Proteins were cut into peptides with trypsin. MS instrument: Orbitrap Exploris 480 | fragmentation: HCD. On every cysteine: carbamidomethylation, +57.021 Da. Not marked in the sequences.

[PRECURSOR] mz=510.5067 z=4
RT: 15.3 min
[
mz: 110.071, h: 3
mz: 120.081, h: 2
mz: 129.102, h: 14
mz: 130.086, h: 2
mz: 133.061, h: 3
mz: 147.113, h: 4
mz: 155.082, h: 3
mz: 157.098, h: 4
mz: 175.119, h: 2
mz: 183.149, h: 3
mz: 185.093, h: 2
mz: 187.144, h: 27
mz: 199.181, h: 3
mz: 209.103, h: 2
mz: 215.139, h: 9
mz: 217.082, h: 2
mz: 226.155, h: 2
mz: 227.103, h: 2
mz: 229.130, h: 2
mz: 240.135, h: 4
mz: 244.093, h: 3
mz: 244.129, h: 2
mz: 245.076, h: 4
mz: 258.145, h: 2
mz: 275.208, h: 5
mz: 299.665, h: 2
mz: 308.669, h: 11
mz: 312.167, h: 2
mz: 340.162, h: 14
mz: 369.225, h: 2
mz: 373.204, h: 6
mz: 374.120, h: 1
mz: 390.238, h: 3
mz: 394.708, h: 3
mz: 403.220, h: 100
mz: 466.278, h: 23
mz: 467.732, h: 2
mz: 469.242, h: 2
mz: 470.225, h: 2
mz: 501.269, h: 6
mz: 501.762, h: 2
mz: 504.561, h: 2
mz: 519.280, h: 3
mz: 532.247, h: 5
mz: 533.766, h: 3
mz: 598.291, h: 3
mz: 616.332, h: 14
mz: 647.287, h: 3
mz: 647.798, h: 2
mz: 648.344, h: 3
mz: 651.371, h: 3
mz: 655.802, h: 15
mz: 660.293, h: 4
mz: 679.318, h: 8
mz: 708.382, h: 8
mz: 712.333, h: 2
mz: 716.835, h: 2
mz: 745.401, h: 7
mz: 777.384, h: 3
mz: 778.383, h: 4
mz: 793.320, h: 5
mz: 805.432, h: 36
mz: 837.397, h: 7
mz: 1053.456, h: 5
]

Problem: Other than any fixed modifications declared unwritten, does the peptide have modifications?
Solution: Yes. Present: deamidation on N15.

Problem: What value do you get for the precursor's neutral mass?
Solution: 2037.998 Da [(m/z − 1.00728) × 4].

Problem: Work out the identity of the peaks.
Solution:
ion	m/z
y_1 +K	147.11
y_2 +K	275.21
y_3 +N(deam)	390.24
y_4 +E	519.28
y_5 +P	616.33
y_5^2	308.67
b_2 +KE	258.15
b_8^2	469.24
b_9^2 +E	533.77
b_10^2 +E	598.29
b_11^2 +D	655.80
b_12^2 +L	712.33
y_1-H2O	129.10
y_1-NH3	130.09
y_3-NH3	373.20
y_4-H2O	501.27
y_5-H2O^2	299.67
b_2-H2O	240.14
b_11-NH3^2	647.29
internal EED	374.12
internal PEN(deam)K	470.23

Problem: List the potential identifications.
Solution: KEPKPEPMEEDLPEN(deam)KK 95%

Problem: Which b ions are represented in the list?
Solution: b2, b8, b9, b10, b11 and b12.

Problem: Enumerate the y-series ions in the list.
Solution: y1, y2, y3, y4 and y5.

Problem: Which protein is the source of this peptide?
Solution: Stress-induced-phosphoprotein 1 (Stip1, Q60864), residues 207 to 223.

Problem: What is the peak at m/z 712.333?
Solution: m/z 712.333 corresponds to b_12^2, i.e. the first 12 residues (KEPKPEPMEEDL), charge 2+.